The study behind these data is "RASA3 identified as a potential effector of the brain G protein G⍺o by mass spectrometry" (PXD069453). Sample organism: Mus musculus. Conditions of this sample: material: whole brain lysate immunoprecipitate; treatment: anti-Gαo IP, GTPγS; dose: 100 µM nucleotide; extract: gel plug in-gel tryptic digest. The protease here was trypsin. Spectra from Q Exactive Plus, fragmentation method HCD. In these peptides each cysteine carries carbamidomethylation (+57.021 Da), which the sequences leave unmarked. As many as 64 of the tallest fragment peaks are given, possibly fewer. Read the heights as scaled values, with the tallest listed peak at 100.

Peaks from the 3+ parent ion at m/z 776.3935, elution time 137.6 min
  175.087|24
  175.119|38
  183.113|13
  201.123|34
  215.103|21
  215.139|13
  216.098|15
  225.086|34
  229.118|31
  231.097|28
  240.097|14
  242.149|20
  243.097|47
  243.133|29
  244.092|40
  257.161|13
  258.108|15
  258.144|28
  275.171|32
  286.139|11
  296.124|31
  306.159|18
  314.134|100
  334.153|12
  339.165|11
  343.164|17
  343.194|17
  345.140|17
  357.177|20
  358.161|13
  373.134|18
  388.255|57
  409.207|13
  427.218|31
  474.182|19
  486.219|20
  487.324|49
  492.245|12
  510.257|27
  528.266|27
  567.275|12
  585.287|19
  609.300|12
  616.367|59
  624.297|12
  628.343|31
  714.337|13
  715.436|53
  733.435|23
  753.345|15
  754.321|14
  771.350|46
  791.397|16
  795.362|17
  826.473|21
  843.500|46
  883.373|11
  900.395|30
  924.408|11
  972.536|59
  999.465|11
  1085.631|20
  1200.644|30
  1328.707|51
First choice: [Acetyl]-EAALTNEEVGADLEQVEVLQK
Probability correct: 75%
Also possible: something else (25%)
Ion assignments:
  175.087|24 "?"
  175.119|38 "?"
  183.113|13 "?"
  201.123|34 "internal-EV-28"
  215.103|21 "a2"
  215.139|13 "internal-LT"
  216.098|15 "internal-TN"
  225.086|34 "b2-18"
  229.118|31 "internal-EV"
  231.097|28 "?"
  240.097|14 "internal-EQ-18"
  242.149|20 "internal-LQ"
  243.097|47 "b2"
  243.133|29 "internal-LE"
  244.092|40 "internal-NE"
  257.161|13 "y2-18"
  258.108|15 "internal-EQ"
  258.144|28 "y2-17"
  275.171|32 "y2"
  286.139|11 "a3"
  296.124|31 "b3-18"
  306.159|18 "?"
  314.134|100 "b3"
  334.153|12 "?"
  339.165|11 "internal-EQV-18"
  343.164|17 "internal-VGAD"
  343.194|17 "?"
  345.140|17 "internal-TNE"
  357.177|20 "internal-EQV"
  358.161|13 "internal-EEV"
  373.134|18 "internal-NEE"
  388.255|57 "y3"
  409.207|13 "b4-18"
  427.218|31 "b4"
  474.182|19 "internal-TNEE"
  486.219|20 "internal-DLEQ"
  487.324|49 "y4"
  492.245|12 "?"
  510.257|27 "b5-18"
  528.266|27 "b5"
  567.275|12 "?"
  585.287|19 "?"
  609.300|12 "?"
  616.367|59 "y5"
  624.297|12 "b6-18"
  628.343|31 "?"
  714.337|13 "?"
  715.436|53 "y6"
  733.435|23 "?"
  753.345|15 "b7-18"
  754.321|14 "b7-17"
  771.350|46 "b7"
  791.397|16 "?"
  795.362|17 "?"
  826.473|21 "y7-17"
  843.500|46 "y7"
  883.373|11 "b8-17"
  900.395|30 "b8"
  924.408|11 "?"
  972.536|59 "y8"
  999.465|11 "b9"
  1085.631|20 "?"
  1200.644|30 "y10"
  1328.707|51 "y12"